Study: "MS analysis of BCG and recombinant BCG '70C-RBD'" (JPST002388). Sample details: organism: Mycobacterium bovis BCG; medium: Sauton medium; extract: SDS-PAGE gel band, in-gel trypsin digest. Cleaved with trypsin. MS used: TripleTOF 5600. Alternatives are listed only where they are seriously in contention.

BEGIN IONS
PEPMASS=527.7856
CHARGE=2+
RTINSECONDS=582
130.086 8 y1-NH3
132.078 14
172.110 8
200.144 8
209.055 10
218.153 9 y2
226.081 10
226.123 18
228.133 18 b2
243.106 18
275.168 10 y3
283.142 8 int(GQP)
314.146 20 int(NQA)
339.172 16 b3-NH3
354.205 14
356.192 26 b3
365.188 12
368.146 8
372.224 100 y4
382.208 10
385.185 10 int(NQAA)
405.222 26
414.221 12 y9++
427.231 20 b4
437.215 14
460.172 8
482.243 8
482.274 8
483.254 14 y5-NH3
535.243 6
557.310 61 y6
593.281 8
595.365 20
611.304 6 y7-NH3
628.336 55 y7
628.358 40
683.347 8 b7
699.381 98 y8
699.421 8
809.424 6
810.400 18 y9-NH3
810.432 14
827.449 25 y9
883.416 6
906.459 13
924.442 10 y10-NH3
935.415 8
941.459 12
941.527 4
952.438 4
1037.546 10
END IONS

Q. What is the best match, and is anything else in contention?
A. INQAAGQPGAK
How sure: 99%

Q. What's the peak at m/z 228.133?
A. What appears at m/z 228.133 is b2, namely the first 2 residues (IN), charge 1+.

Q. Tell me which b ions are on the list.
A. b2, b3, b4 and b7.

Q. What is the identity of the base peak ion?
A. Assignment for m/z 372.224: y4, i.e. the last 4 residues (PGAK), charge 1+.

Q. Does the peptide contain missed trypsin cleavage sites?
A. Zero.